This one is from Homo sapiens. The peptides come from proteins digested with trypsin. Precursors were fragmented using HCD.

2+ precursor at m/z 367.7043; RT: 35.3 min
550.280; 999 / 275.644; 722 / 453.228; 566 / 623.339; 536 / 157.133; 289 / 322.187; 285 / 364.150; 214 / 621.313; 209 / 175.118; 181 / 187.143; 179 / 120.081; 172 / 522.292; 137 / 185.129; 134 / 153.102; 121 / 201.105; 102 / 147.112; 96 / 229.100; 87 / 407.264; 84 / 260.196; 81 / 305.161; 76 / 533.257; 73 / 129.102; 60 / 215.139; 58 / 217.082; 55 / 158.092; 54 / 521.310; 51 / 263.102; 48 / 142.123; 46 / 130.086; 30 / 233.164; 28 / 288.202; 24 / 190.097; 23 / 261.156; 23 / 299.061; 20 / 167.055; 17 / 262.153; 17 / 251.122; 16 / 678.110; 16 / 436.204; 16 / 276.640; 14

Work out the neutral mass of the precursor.
733.394 Da, found by subtracting 1.00728 from the m/z and multiplying the difference by 2.

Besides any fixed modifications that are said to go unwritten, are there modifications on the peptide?
No.

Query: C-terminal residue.
R, arginine.

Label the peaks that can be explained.
120.081 [immonium F]; 157.133 [a2]; 158.092 [y1-NH3]; 175.118 [y1]; 185.129 [b2]; 201.105 [PM-CO internal]; 229.100 [PM internal]; 275.644 [y4²⁺]; 305.161 [y2-NH3]; 322.187 [y2]; 436.204 [y3-NH3]; 453.228 [y3]; 533.257 [y4-NH3]; 550.280 [y4]; 621.313 [y5]

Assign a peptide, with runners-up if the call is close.
- IAPMFR: 0.99

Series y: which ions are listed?
y1, y2, y3, y4 and y5.

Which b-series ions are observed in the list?
b2.

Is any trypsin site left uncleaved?
None present.